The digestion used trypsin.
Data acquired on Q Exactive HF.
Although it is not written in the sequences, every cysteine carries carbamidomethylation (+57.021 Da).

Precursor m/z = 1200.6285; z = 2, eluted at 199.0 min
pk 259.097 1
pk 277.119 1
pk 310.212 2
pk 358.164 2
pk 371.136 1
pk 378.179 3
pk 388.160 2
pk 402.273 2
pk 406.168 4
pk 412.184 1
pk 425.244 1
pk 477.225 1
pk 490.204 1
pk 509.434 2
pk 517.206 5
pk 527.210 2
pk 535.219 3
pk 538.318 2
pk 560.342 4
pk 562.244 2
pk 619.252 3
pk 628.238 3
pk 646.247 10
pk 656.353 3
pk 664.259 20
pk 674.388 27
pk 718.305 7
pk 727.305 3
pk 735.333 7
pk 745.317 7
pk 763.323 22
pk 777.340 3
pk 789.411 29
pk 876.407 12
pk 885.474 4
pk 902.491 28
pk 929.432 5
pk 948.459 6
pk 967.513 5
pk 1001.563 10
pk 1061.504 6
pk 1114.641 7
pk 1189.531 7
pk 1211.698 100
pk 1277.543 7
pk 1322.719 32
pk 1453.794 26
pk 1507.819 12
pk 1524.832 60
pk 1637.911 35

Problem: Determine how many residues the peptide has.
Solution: Its length is 24 residues.

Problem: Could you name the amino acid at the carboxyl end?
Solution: Lysine, i.e. K.

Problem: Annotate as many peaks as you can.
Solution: y4 (402.27); y6 (560.34); y7 (674.39); y8 (789.41); y9 (902.49); y10 (1001.56); y11 (1114.64); y12 (1211.70); y14 (1453.79); y15 (1524.83); y16 (1637.91); b5 (406.17); b6 (535.22); b7 (664.26); b8 (763.32); b9 (876.41); b11 (1061.50); b12 (1189.53); y9-NH3 (885.47); y13-NH3 (1322.72); y15-NH3 (1507.82); b5-H2O (388.16); b6-H2O (517.21); b7-H2O (646.25); b8-H2O (745.32); b10-H2O (929.43); a5 (378.18); a8 (735.33); internal-FE (277.12); internal-PLV (310.21)

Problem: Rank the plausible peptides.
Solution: {"SGGGFEEVIANQPLVIDNGTGVVK": "near certain, 99%"}